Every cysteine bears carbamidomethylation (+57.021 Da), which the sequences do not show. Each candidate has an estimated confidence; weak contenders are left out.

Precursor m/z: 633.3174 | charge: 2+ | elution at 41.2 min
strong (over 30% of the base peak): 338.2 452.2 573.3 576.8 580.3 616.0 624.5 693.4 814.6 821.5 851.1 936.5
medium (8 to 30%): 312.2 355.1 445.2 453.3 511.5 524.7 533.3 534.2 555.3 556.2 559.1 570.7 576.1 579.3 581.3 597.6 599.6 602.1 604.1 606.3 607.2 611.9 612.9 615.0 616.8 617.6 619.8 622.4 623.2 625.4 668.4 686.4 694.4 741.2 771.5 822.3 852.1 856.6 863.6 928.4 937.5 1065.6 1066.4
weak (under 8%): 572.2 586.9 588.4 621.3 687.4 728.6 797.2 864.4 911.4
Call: LSEDQLQNYR
Estimated probability: 99%
PTMs: none
Elemental formula: C53H84N16O20
Theoretical neutral mass: 1264.6048 Da
Precursor error: +12.2 ppm
Explained intensity: 59%
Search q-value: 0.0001
Observed mass: 1264.620 Da
Peak annotations:
- b3-H2O, 312.2
- y2, 338.2
- b4, 445.2
- y3, 452.2
- y3 isotope, 453.3
- y8++, 533.3
- b5-H2O, 555.3
- b5, 573.3
- y9++, 576.8
- y4, 580.3
- y4 isotope, 581.3
- precursor-H2O++, 624.5
- b6-H2O, 668.4
- b6, 686.4
- b6 isotope, 687.4
- y5, 693.4
- y5 isotope, 694.4
- y6, 821.5
- y6 isotope, 822.3
- b8-NH3, 911.4
- b8, 928.4
- y7, 936.5
- y7 isotope, 937.5
- y8, 1065.6

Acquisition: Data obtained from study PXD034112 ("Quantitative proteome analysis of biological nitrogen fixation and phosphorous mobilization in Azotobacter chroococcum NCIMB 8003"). Sample details: organism: Azotobacter chroococcum; strain: NCIMB 8003; material: cells. Cleavage enzyme: trypsin. Instrument: Orbitrap Fusion; fragmentation: CID. Fragment m/z values are accurate only to about 0.5.